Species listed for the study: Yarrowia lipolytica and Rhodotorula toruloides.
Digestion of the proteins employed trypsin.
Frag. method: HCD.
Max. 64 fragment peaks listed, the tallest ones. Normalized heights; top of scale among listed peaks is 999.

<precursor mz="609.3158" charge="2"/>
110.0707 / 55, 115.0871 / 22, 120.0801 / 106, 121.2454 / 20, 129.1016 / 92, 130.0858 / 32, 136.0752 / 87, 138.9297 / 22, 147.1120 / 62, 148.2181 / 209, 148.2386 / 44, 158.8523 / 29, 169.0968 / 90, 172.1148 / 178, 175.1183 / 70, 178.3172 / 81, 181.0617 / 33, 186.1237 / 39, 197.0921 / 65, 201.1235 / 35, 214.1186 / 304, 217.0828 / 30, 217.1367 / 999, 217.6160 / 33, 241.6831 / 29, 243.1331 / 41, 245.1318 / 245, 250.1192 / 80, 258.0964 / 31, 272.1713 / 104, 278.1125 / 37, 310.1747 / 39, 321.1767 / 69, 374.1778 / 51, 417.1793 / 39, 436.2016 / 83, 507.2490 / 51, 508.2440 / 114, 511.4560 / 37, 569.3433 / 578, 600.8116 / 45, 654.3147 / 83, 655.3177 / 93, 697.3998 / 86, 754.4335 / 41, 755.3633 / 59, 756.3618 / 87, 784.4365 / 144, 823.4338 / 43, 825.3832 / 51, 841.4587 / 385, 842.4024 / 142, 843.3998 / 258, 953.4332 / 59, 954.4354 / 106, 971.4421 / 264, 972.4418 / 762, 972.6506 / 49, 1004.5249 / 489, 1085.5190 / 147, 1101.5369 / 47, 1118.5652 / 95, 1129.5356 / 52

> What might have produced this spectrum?
VNYGSQPSLPR (99%)

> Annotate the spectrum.
  136.0752 imm(Y)
  175.1183 y1
  186.1237 a2
  197.0921 b2-NH3
  214.1186 b2
  272.1713 y2
  417.1793 b4-NH3
  569.3433 y5
  600.8116 prec-NH3++
  697.3998 y6
  784.4365 y7
  823.4338 y8-H2O
  841.4587 y8
  1004.5249 y9
  1101.5369 y10-NH3
  1118.5652 y10

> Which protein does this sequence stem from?
Rho GTPase (Rt10032_c01g0248, A0A511K7A8, Rhodotorula toruloides), residues 301 to 311 (shared; other genes: 2).

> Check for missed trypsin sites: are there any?
No.